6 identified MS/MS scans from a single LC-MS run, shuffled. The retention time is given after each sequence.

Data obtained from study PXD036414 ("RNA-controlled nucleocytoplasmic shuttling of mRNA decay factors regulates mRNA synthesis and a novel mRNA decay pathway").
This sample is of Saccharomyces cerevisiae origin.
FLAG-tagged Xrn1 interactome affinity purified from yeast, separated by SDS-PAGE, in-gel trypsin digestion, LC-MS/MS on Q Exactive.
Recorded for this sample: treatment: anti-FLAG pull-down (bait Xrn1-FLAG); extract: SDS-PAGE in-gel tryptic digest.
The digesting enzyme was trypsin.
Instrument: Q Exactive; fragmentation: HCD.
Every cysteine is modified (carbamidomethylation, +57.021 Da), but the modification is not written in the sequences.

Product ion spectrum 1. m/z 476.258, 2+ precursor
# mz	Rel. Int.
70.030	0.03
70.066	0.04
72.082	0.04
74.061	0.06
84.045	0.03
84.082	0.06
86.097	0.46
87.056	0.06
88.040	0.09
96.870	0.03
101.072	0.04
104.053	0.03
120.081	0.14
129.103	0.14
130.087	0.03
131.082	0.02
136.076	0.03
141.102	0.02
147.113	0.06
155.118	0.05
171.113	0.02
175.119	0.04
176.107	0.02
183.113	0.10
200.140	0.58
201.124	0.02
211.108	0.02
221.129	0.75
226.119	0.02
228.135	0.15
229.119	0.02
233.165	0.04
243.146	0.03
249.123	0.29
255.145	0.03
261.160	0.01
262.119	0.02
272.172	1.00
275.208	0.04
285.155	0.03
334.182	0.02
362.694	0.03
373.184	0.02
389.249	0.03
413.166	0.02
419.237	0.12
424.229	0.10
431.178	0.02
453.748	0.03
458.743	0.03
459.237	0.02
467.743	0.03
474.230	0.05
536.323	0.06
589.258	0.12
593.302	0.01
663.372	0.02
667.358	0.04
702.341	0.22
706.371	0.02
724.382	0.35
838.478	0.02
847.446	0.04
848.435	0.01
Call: NLGMFNKK
Conf.: 0.99
Assigned peaks: y1 at 147.113 | y2 at 275.208 | y3 at 389.249 | y4 at 536.323 | y5 at 667.358 | y5++ at 334.182 | y6 at 724.382 | y6++ at 362.694 | y7++ at 419.237 | b2 at 228.135 | b3 at 285.155 | y1-H2O at 129.103 | y1-NH3 at 130.087 | b2-NH3 at 211.108 | a1 at 87.056 | a2 at 200.140 | prec-NH3++ at 467.743 | K-NH3 immonium at 84.082 | L/I immonium at 86.097 | M immonium at 104.053 | F immonium at 120.081
RT: 65.1 min

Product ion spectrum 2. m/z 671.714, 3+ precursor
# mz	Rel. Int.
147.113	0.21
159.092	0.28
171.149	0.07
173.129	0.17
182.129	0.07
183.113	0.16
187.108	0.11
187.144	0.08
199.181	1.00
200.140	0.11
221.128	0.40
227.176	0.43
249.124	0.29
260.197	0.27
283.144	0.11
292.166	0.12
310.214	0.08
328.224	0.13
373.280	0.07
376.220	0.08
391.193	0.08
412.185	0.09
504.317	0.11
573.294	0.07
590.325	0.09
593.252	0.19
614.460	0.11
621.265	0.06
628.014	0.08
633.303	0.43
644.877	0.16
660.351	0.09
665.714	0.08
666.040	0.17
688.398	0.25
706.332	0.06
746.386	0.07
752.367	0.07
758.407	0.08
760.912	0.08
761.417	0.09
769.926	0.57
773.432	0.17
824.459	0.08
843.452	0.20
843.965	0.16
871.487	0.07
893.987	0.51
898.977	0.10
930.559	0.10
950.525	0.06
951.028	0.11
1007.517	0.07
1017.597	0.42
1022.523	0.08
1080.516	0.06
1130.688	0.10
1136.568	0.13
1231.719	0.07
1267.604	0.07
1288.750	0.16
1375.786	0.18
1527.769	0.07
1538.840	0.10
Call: LLTFYSGTISSNDKLILK
Conf.: 0.99
Assigned peaks: y1 at 147.113 | y2 at 260.197 | y3 at 373.280 | y3++ at 187.144 | y5 at 614.460 | y8 at 930.559 | y9 at 1017.597 | y10 at 1130.688 | y11 at 1231.719 | y12 at 1288.750 | y12++ at 644.877 | y13 at 1375.786 | y13++ at 688.398 | y14 at 1538.840 | y14++ at 769.926 | y15++ at 843.452 | y16++ at 893.987 | y17++ at 950.525 | b2 at 227.176 | b3 at 328.224 | b14 at 1527.769 | y14-H2O++ at 760.912 | y14-NH3++ at 761.417 | b3-H2O at 310.214 | a2 at 199.181 | prec-H2O+++ at 665.714 | prec-NH3+++ at 666.040 | int(TF-CO) at 221.128 | int(TF) at 249.124 | int(TFY) at 412.185 | y17++ isotope at 951.028
RT: 97.5 min

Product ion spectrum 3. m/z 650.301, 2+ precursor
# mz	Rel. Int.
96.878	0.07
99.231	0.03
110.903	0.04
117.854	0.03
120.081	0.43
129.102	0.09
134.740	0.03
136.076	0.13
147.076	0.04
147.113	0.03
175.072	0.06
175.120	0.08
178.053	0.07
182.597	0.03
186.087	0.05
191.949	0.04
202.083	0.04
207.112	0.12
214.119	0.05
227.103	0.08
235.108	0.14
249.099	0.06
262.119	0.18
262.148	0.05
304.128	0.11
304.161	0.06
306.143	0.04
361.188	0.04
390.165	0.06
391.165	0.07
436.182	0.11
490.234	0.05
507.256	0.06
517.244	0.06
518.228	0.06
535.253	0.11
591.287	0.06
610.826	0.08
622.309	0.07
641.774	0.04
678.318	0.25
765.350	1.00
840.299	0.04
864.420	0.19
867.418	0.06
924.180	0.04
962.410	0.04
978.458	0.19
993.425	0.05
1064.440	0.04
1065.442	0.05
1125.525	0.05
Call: SSFNVSSNNTSR
Conf.: 0.99
Assigned peaks: y1 at 175.120 | y2 at 262.148 | y5 at 591.287 | y6 at 678.318 | y7 at 765.350 | y8 at 864.420 | y9 at 978.458 | y10 at 1125.525 | b2 at 175.072 | b4 at 436.182 | b5 at 535.253 | b3-H2O at 304.128 | b5-H2O at 517.244 | b5-NH3 at 518.228 | a2 at 147.076 | a5 at 507.256 | int(SN) at 202.083 | int(SF-CO) at 207.112 | int(NV) at 214.119 | int(SF) at 235.108 | int(FN) at 262.119 | int(FNV) at 361.188 | F immonium at 120.081
RT: 57.5 min

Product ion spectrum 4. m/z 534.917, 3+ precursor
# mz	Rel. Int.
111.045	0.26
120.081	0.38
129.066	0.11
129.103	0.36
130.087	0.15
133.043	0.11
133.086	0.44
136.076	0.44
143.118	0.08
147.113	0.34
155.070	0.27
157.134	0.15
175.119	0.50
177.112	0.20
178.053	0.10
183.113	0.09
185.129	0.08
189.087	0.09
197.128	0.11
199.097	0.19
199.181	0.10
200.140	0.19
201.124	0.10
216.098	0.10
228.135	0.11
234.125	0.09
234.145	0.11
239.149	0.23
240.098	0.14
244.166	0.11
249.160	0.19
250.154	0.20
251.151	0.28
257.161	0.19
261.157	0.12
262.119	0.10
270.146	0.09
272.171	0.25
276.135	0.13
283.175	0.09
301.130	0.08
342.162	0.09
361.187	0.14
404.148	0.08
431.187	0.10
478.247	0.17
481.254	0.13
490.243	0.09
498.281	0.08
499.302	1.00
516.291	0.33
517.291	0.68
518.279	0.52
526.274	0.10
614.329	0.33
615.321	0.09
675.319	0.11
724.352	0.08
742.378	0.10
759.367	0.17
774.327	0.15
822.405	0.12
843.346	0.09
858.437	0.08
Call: LHTFCDSQDPNLR
Conf.: 0.99
Assigned peaks: y1 at 175.119 | y4 at 499.302 | y4++ at 250.154 | y5 at 614.329 | y6 at 742.378 | b2 at 251.151 | b6 at 774.327 | b7++ at 431.187 | b4-H2O at 481.254 | b7-H2O at 843.346 | F immonium at 120.081 | C(cam) immonium at 133.043
RT: 67.8 min

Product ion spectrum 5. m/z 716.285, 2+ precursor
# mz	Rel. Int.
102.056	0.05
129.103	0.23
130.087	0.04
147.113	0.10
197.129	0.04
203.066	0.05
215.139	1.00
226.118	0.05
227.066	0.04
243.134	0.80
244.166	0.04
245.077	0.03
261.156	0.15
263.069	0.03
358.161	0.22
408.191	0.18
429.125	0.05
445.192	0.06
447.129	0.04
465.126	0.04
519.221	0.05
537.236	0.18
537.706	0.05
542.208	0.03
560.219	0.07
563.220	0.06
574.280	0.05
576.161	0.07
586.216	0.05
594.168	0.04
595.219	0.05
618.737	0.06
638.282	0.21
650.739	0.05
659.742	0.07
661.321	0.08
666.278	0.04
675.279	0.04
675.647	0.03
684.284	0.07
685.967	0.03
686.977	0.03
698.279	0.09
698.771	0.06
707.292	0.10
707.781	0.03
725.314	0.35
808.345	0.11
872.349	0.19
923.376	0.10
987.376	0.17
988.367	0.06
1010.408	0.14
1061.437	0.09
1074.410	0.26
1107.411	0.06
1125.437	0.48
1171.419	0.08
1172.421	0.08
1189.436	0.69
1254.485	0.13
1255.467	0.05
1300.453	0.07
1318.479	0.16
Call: IEDSDM[+15.9949]STEM[+15.9949]NK
Conf.: 0.99
Assigned peaks: y1 at 147.113 | y2 at 261.156 | y3 at 408.191 | y4 at 537.236 | y5 at 638.282 | y6 at 725.314 | y7 at 872.349 | y8 at 987.376 | y9 at 1074.410 | y9++ at 537.706 | y10 at 1189.436 | y10++ at 595.219 | y11 at 1318.479 | y11++ at 659.742 | b2 at 243.134 | b3 at 358.161 | b4 at 445.192 | b5 at 560.219 | b10 at 1171.419 | y1-H2O at 129.103 | y1-NH3 at 130.087 | y4-H2O at 519.221 | y5-CH4SO at 574.280 | y8-CH4SO at 923.376 | y9-CH4SO at 1010.408 | y10-CH4SO at 1125.437 | y10-CH4SO++ at 563.220 | y10-H2O++ at 586.216 | y11-CH4SO at 1254.485 | y11-H2O++ at 650.739 | b5-H2O at 542.208 | b10-CH4SO at 1107.411 | a2 at 215.139 | prec-CH4SO++ at 684.284 | int(DS) at 203.066 | int(ED-H2O) at 227.066 | int(ED) at 245.077 | int(DM[+15.9949]) at 263.069 | int(DSDM[+15.9949]) at 465.126 | E immonium at 102.056 | b10 isotope at 1172.421
RT: 44.9 min

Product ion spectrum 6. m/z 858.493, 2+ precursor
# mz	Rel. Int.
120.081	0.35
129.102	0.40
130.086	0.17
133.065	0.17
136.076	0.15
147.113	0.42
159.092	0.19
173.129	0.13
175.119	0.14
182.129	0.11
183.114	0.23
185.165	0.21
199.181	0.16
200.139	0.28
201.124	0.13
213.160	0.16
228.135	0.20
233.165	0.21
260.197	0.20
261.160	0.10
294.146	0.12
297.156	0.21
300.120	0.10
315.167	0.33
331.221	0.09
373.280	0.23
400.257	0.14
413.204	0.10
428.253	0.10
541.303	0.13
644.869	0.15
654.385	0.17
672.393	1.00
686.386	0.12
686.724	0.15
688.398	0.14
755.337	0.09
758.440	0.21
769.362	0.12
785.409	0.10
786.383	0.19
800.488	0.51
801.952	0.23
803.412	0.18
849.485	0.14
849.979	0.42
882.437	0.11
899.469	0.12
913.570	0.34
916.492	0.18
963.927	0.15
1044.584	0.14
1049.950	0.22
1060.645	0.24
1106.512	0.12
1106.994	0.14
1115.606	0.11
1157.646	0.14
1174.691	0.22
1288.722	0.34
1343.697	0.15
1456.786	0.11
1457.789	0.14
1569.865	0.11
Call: ISNLNNFIKPSDIIK
Conf.: 0.99
Assigned peaks: y1 at 147.113 | y2 at 260.197 | y3 at 373.280 | y6 at 672.393 | y7 at 800.488 | y8 at 913.570 | y9 at 1060.645 | y10 at 1174.691 | y11 at 1288.722 | y11++ at 644.869 | y13++ at 758.440 | y14++ at 801.952 | b2 at 201.124 | b3 at 315.167 | b4 at 428.253 | b7 at 803.412 | b8 at 916.492 | b9 at 1044.584 | b12 at 1343.697 | b13 at 1456.786 | b14 at 1569.865 | y1-H2O at 129.102 | y1-NH3 at 130.086 | y6-H2O at 654.385 | y10-NH3 at 1157.646 | b2-H2O at 183.114 | b3-H2O at 297.156 | b7-H2O at 785.409 | b7-NH3 at 786.383 | b8-NH3 at 899.469 | a2 at 173.129 | a4 at 400.257 | prec-H2O++ at 849.485 | prec-NH3++ at 849.979 | int(NL-CO) at 200.139 | int(NL) at 228.135 | int(FI-CO) at 233.165 | int(FI) at 261.160 | int(PSD) at 300.120 | int(PSDI) at 413.204 | F immonium at 120.081 | b13 isotope at 1457.789
RT: 93.0 min